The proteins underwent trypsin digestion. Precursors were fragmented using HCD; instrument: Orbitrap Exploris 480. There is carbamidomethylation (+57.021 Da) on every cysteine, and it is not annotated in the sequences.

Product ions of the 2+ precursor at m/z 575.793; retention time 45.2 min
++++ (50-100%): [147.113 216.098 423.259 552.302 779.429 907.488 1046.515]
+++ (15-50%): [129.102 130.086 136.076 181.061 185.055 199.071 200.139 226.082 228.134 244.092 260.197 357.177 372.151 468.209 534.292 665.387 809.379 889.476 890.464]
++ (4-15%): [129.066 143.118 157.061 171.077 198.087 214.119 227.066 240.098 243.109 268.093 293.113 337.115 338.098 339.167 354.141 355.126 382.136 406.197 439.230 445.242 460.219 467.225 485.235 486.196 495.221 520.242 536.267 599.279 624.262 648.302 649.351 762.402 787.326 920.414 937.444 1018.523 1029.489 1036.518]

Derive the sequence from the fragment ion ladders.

The 2+ precursor at m/z 575.793 corresponds to a neutral mass of 1149.571 Da.

y ions read from the C-terminal end; the starting point is water plus a proton (19.018):
y1 147.113: +128.095 = K
y2 260.197: +113.084 = L/I
y3 423.259: +163.062 = Y
y4 552.302: +129.043 = E
y5 665.387: +113.085 = L/I
y6 779.429: +114.042 = N
y7 907.488: +128.059 = Q
From: last y ion; to: whole peptide (MH+); difference: 243.09 = a gap consistent with D + Q, or E + N, or G + W

b-ion series, N-terminus onward, starting at 1.007 (a proton):
b2 244.092: +243.085 = a gap consistent with D + Q, or E + N, or G + W
b3 372.151: +128.059 = Q
b4 486.196: +114.045 = N
b5 599.279: +113.083 = L/I

Sequence with mass gaps: [243.085 Da]QNLEYLK. L is written for L/I.

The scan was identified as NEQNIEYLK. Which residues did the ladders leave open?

Gap 243.085 -> NE (243.086)
Peptide mass: 1149.567 Da (calculated).

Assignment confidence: almost certain
What each peak is:
a2 216.098
y1 147.113
y6 779.429
y4 552.302
y7 907.488
y3 423.259
b2 244.092
y7-17 890.464
b2-18 226.082
y2 260.197
y1-18 129.102
y5 665.387
y1-17 130.086
y4-18 534.292
internal-NI 228.134
Imm-Y 136.076
internal-NIE 357.177
internal-NI-28 200.139
b3 372.151
y7-18 889.476
y6-17 762.402
internal-EQNI 485.235
internal-NIEY 520.242
b3-18 354.141
y7-18^2 445.242
internal-QN 243.109
internal-IEY 406.197
b4 486.196
b2-17 227.066
internal-EY 293.113
internal-NIE-18 339.167
b5 599.279
y8-18 1018.523
b3-17 355.126